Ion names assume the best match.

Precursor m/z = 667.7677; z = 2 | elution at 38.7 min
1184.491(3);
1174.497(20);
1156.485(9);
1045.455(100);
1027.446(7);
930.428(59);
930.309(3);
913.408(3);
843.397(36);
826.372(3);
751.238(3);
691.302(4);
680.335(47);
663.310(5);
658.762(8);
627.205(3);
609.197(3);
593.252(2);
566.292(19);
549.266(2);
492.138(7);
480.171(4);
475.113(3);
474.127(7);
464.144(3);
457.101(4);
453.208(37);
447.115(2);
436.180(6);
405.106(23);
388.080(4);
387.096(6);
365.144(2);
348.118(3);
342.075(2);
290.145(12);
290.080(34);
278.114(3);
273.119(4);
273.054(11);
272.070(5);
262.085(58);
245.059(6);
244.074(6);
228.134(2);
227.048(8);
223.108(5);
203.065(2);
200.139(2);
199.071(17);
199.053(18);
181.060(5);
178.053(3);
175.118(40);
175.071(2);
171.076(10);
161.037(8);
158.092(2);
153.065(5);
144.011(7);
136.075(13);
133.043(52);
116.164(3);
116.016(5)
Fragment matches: y1 at 175.12, y2 at 290.15, y3 at 453.21, y4 at 566.29, y5 at 680.34, y6 at 843.40, y7 at 930.43, y8 at 1045.46, y9 at 1174.50, b2 at 290.08, b3 at 405.11, b4 at 492.14, y1-NH3 at 158.09, y2-NH3 at 273.12, y3-NH3 at 436.18, y4-NH3 at 549.27, y5-NH3 at 663.31, y6-NH3 at 826.37, y7-NH3 at 913.41, y8-H2O at 1027.45, y9-H2O at 1156.49, b2-H2O at 272.07, b3-H2O at 387.10, b4-H2O at 474.13, b6-H2O at 751.24, a1 at 133.04, a2 at 262.09, a4 at 464.14, precursor-H2O^2+ at 658.76, internal-DS-CO at 175.07, internal-NI-CO at 200.14, internal-DS at 203.07, internal-NI at 228.13, internal-YN at 278.11, internal-SYN at 365.14, internal-DSYN at 480.17, immonium Y at 136.08
Best hit: C[Carbamidomethyl]EDSYNIYDR (0.99)
Mods: carbamidomethylation on C1 | Formula: C55H79N15O22S | Calculated mass: 1333.5245 Da | Precursor mass error: -2.7 ppm | Matched intensity: 81% | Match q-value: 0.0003 | Measured neutral mass: 1333.521 Da | Residues the ladder does not order: none

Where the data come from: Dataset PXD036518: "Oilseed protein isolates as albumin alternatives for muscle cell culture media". Sample conditions: organism: Brassica napus; material: rapeseed protein isolate; extract: alkaline extraction, acid precipitation, soluble at pH 7.2, ultrafiltration 3 kDa. Enzymatic digestion was performed using trypsin. The peptide ions were fragmented by HCD; the mass spectrometer was Orbitrap Exploris 480.